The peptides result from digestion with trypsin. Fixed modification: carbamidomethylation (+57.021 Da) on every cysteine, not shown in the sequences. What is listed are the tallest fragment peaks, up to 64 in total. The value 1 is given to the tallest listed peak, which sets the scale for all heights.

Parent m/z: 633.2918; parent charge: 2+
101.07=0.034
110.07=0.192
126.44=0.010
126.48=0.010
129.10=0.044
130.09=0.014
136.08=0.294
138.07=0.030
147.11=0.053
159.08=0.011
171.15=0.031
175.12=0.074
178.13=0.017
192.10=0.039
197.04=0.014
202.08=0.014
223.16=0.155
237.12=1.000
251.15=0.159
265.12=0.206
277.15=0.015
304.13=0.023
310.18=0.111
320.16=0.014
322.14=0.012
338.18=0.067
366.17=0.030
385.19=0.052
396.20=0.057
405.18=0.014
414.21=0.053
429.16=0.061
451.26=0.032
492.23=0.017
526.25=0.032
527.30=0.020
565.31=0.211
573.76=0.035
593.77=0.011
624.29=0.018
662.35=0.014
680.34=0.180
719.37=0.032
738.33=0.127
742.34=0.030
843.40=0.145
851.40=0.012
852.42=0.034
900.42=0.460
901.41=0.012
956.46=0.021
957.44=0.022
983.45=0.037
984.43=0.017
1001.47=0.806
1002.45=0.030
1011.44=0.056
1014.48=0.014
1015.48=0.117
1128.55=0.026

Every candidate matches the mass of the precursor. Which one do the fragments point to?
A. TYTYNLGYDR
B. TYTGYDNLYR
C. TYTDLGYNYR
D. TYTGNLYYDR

B = TYTGYDNLYR. Per candidate, the matched b and y ions number 5 for A, 10 for B, 6 for C and 6 for D.

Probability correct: 99%
Peak annotations: 136.08 = imm Y, 159.08 = TG internal, 175.12 = y(1), 237.12 = a(2), 265.12 = b(2), 277.15 = LY internal, 304.13 = YTG-H2O internal, 322.14 = YTG internal, 338.18 = y(2), 366.17 = b(3), 405.18 = b(4)-H2O, 451.26 = y(3), 492.23 = y(8)-H2O^2, 565.31 = y(4), 573.76 = y(9)-H2O^2, 624.29 = prec-H2O^2, 680.34 = y(5), 843.40 = y(6), 900.42 = y(7), 983.45 = y(8)-H2O, 1001.47 = y(8)
Probably co-isolated: HLYLPDTDYK [z=2] - 147.11 = y(1), 251.15 = b(2), 310.18 = y(2), 414.21 = b(3), 526.25 = y(4), 527.30 = b(4), 738.33 = y(6), 1014.48 = y(8)